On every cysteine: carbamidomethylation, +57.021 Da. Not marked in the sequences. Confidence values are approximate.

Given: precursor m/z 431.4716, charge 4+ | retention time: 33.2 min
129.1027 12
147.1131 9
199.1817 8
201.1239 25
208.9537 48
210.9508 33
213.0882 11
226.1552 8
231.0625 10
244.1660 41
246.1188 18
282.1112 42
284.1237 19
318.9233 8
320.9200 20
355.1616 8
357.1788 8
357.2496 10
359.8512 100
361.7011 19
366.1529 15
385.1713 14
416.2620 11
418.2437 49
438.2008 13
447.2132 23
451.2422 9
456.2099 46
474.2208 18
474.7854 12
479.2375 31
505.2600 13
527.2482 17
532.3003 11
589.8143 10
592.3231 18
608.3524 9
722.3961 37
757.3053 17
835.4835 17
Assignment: TATEAADDIINNHLPK [very strong]
PTMs: none
Precursor error: -0.7 ppm
Protein: Probable imidazolonepropionase (AMDHD1, Q96NU7)
Neutral mass: 1721.857 Da
Order not fixed by the main ion series: T1-A5, N12-H13
Peak annotations:
ion	m/z
y1-H2O	129.1027
y1	147.1131
y2-H2O	226.1552
y2	244.1660
y3	357.2496
y6(2+)	361.7011
int NNH	366.1529
b4-H2O	385.1713
y7(2+)	418.2437
b5-H2O	456.2099
b5	474.2208
y8(2+)	474.7854
int INNH	479.2375
b6-H2O	527.2482
y9(2+)	532.3003
y10(2+)	589.8143
y5	608.3524
y6	722.3961
b8-H2O	757.3053
y7	835.4835

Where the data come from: Source species: Homo sapiens. Peptides were generated by digestion with trypsin. Peptide fragmentation: HCD.